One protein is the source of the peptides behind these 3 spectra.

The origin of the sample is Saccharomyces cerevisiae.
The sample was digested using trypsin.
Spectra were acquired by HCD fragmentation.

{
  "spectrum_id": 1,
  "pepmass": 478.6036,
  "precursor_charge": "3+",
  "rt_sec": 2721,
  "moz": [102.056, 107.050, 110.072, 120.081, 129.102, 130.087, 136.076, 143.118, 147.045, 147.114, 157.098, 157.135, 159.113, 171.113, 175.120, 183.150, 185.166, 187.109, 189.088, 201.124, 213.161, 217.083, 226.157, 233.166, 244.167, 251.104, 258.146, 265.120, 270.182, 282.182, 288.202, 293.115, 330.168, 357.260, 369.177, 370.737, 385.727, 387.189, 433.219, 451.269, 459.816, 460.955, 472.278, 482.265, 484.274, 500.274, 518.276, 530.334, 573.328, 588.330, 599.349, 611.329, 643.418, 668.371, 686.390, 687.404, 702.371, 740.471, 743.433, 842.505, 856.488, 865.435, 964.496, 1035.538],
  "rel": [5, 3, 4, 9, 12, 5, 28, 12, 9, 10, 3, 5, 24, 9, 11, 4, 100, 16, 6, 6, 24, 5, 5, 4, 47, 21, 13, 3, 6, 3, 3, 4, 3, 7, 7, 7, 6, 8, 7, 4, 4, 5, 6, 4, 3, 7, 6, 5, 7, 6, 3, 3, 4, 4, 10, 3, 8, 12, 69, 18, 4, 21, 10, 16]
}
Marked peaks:
- 175.120: y1 +R
- 288.202: y2 +L
- 451.269: y3 +Y
- 588.330: y4 +H
- 702.371: y5 +N
- 865.435: y6 +Y
- 433.219: y6 2+
- 964.496: y7 +V
- 1035.538: y8 +A
- 518.276: y8 2+
- 611.329: y10 2+ +SV
- 213.161: b2 +VL
- 282.182: b3-H2O
- 185.166: a2
- 258.146: internal SVA
- 270.182: internal VAV
- 110.072: imm(H)
- 136.076: imm(Y)
What it could be:
1) VLSVAVYNHYLR, probability 99%

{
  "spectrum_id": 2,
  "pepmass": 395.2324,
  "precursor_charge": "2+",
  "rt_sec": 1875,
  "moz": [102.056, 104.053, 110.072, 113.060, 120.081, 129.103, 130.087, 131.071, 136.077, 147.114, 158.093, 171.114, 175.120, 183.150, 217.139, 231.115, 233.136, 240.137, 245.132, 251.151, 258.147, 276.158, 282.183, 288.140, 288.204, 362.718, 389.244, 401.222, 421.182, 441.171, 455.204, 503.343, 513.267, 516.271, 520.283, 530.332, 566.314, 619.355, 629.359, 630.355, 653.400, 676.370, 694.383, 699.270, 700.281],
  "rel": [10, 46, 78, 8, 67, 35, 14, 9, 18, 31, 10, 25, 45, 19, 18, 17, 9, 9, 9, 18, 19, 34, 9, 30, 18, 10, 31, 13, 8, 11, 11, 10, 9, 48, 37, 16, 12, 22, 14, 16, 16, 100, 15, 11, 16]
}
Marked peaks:
- 147.114: y1 +K
- 276.158: y2 +E
- 389.244: y3 +L
- 520.283: y4 +M
- 619.355: y5 +V
- 676.370: y6 +G
- 171.114: b2 +LG
- 401.222: b4 +VM
- 129.103: y1-H2O
- 130.087: y1-NH3
- 258.147: y2-H2O
- 288.140: internal GVM
- 102.056: imm(E)
- 104.053: imm(M)
What it could be:
1) LGVMLEK, probability 99%

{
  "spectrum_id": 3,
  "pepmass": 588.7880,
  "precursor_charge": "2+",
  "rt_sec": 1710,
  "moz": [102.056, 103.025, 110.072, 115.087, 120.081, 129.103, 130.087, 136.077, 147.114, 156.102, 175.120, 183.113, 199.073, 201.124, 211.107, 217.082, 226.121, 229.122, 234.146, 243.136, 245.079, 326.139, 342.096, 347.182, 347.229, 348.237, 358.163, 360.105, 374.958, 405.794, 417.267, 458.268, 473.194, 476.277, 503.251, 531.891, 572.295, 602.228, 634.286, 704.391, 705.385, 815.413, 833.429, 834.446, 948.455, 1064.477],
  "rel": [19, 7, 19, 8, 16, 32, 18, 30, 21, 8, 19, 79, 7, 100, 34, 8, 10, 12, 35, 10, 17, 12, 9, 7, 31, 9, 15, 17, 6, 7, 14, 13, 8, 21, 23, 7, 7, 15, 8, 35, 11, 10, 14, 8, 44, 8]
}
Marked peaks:
- 147.114: y1 +K
- 234.146: y2 +S
- 347.229: y3 +L
- 476.277: y4 +E
- 704.391: y6 +DL
- 833.429: y7 +E
- 948.455: y8 +D
- 229.122: b2 +EV
- 473.194: b4 +DE
- 129.103: y1-H2O
- 130.087: y1-NH3
- 458.268: y4-H2O
- 815.413: y7-H2O
- 211.107: b2-H2O
- 326.139: b3-H2O
- 102.056: a1
- 201.124: a2
- 217.082: internal DE-CO
- 243.136: internal LE
- 245.079: internal DE
- 342.096: internal DED-H2O
- 358.163: internal EDL
- 360.105: internal DED
What it could be:
1) EVDEDLELSK, probability 99%

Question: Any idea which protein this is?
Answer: ATP-dependent clpX-like chaperone, mitochondrial (MCX1, P38323).

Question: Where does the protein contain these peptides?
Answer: VLSVAVYNHYLR (59-70), EVDEDLELSK (124-133), LGVMLEK (495-501).

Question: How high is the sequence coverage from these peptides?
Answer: That is 29 of 520 residues, so 6%.